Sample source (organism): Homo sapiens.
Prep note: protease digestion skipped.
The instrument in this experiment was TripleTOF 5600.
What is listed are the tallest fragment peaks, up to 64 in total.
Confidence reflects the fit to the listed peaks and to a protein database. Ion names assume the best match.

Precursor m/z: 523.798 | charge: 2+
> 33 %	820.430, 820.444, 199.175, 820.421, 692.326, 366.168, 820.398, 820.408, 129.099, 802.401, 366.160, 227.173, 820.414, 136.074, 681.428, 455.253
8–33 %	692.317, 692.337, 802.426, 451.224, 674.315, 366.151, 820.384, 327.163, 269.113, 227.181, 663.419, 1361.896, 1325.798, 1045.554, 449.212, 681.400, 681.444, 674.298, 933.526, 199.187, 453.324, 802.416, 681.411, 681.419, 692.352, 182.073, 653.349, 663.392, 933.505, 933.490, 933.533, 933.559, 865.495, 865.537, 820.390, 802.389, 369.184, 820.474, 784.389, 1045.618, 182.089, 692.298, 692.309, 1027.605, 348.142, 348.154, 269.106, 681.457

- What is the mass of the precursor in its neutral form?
  Mass (neutral) 1045.581 Da, computed as (m/z − 1.00728) × 2.

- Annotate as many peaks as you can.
  269.113  y2 +SY
366.168  y3 +P
692.326  y6 +PQT
820.421  y7 +K
933.505  y8 +L
227.173  b2 +LL
681.428  b6
348.154  y3-18
674.315  y6-18
802.416  y7-18
663.419  b6-18
327.163  internal PQT
136.074  immonium Y

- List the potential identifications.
  LLKPQTPSY (99%)